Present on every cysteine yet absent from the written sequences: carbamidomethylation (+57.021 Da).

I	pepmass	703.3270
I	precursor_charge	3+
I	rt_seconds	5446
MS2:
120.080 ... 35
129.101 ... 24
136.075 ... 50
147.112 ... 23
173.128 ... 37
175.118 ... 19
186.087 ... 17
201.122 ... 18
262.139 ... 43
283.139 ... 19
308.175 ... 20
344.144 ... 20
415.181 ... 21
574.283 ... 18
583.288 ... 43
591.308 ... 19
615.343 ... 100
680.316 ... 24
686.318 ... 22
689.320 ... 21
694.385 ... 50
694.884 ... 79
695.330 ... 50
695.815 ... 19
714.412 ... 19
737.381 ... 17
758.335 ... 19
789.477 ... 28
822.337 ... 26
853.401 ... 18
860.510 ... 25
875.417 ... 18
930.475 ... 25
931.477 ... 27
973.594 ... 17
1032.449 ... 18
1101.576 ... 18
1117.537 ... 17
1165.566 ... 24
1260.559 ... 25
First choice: ANYSMVFDSYSEVPANVSK [fairly confident, 90%]
PTMs: none
Chemical formula: C93H138N22O32S
Precursor error: +1.1 ppm
Bonds covered: 4 of 18
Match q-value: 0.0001
Species: Mycobacterium tuberculosis
Neutral mass: 2106.959 Da
Residues the ladder does not order: A1-N2, Y3-E12, P14-S18
Annotated peaks: 615.34 -> y6; 136.08 -> immonium Y; 120.08 -> immonium F; 129.10 -> y1-H2O; 147.11 -> y1; 308.18 -> y6(2+); 714.41 -> y7; 283.14 -> internal PAN; 186.09 -> b2

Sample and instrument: Taxonomy: Mycobacterium tuberculosis H37Rv. The digesting enzyme was trypsin. The data come from Orbitrap Eclipse.